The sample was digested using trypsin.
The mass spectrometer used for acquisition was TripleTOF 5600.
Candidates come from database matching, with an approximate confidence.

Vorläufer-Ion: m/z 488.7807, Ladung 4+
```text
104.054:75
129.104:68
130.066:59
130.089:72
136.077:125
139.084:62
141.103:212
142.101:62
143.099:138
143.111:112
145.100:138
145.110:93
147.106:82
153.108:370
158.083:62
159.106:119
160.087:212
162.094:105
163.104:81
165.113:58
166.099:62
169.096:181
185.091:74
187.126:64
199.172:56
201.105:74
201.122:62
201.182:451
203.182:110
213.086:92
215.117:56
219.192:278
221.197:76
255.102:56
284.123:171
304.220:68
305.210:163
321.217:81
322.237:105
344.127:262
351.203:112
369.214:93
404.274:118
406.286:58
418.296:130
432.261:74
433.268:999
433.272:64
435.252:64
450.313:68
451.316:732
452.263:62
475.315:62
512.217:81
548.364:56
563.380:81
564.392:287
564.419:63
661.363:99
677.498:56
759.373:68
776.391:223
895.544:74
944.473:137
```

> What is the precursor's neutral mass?
M = (m/z − 1.00728) × 4 = 1951.094 Da.

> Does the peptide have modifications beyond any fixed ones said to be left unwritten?
Yes; an iTRAQ 8-plex tag on the N-terminus and an iTRAQ 8-plex tag on K12.

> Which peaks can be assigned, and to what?
| m/z | ion |
|---|---|
| 104.054 | imm. M |
| 284.123 | int(DPA) |
| 305.210 | whole tag |
| 344.127 | int(PMD) |
| 369.214 | int(PALS) |
| 433.272 | b1 |
| 451.316 | y1 |
| 512.217 | int(PMDPA) |
| 564.392 | y2 |
| 661.363 | b3 |
| 677.498 | y3 |
| 759.373 | b4-NH3 |
| 776.391 | b4 |
| 895.544 | y5 |
| 944.473 | b6 |

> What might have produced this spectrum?
[iTRAQ8plex]-QPMDPALSMLIK[iTRAQ8plex] (0.99)

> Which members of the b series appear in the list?
b1, b3, b4 and b6.

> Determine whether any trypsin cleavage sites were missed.
No, none.

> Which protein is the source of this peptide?
ESF1 homolog (Esf1, Q3V1V3), residues 816 to 827.